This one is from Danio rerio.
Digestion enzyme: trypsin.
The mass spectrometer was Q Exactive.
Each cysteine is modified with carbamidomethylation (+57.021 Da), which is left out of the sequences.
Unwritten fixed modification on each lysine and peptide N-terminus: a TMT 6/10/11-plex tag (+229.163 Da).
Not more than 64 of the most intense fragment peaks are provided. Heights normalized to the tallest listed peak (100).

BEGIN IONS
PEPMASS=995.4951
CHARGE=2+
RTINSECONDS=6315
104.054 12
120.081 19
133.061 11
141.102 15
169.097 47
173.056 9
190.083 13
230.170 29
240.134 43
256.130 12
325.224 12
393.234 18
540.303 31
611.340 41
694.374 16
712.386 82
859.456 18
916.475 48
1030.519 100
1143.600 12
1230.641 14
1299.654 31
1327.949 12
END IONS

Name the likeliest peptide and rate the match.
YFATFGNLSSPAAIMGN
Est. probability: 0.99

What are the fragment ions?
b7 (1030.52); b4 (712.39); b6 (916.48); int(PA) (169.10); int(PAA) (240.13); b3 (611.34); b2 (540.30); b10-18 (1299.65); intact tag (230.17); imm. F (120.08); b1 (393.23); b5 (859.46); b4-18 (694.37); int(PA-28) (141.10); b9 (1230.64); y2 (190.08); imm. M (104.05); b8 (1143.60); int(SPA) (256.13); y1 (133.06); y2-17 (173.06)

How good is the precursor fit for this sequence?
m/z (calc) = 995.5007; error = -5.6 ppm.